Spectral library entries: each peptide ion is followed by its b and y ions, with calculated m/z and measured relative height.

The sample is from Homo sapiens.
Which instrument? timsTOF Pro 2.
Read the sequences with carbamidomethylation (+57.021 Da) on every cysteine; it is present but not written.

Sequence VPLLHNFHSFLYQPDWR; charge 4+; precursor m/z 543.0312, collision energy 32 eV
[
mz:361.198 ab:100 <y2>
mz:573.278 ab:91 <y4>
mz:523.283 ab:43 <b9++>
mz:596.817 ab:41 <b10++>
mz:653.359 ab:34 <b11++>
mz:821.467 ab:34 <b7>
mz:287.143 ab:31 <y4++>
mz:479.767 ab:31 <b8++>
mz:423.297 ab:25 <b4>
mz:476.225 ab:24 <y3>
mz:958.526 ab:22 <b8>
mz:310.213 ab:19 <b3>
mz:606.296 ab:19 <y9++>
mz:734.890 ab:18 <b12++>
mz:701.337 ab:17 <y5>
mz:977.484 ab:13 <y7>
mz:864.400 ab:13 <y6>
mz:560.355 ab:11 <b5>
mz:1045.558 ab:11 <b9>
mz:674.398 ab:6 <b6>
]

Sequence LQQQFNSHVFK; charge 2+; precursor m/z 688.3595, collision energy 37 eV
[
mz:294.181 ab:100 <y2>
mz:617.341 ab:84 <y5>
mz:1006.510 ab:67 <y8>
mz:530.309 ab:58 <y4>
mz:731.383 ab:50 <y6>
mz:878.452 ab:50 <y7>
mz:1134.569 ab:38 <y9>
mz:498.267 ab:37 <b4>
mz:983.469 ab:26 <b8>
mz:1082.538 ab:7 <b9>
]

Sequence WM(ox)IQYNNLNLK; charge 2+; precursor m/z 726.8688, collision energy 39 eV
[
mz:260.197 ab:100 <y2>
mz:487.324 ab:96 <y4>
mz:601.367 ab:92 <y5>
mz:1119.616 ab:75 <y9>
mz:334.122 ab:72 <b2>
mz:878.473 ab:64 <y7>
mz:1266.651 ab:57 <y10>
mz:715.410 ab:53 <y6>
mz:966.414 ab:38 <b7>
mz:374.240 ab:36 <y3>
mz:1006.532 ab:34 <y8>
mz:852.371 ab:16 <b6>
]

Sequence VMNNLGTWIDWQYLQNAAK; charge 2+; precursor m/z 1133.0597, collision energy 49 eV
[
mz:730.355 ab:100 <b7>
mz:807.436 ab:60 <y7>
mz:1121.574 ab:52 <y9>
mz:459.202 ab:52 <b4>
mz:935.495 ab:52 <y8>
mz:629.308 ab:50 <b6>
mz:644.373 ab:44 <y6>
mz:1693.833 ab:40 <y14>
mz:572.286 ab:38 <b5>
mz:1029.519 ab:34 <b9>
mz:916.435 ab:32 <b8>
mz:531.289 ab:28 <y5>
mz:1236.601 ab:23 <y10>
mz:1144.546 ab:16 <b10>
mz:1349.685 ab:14 <y11>
mz:1458.683 ab:6 <b12>
]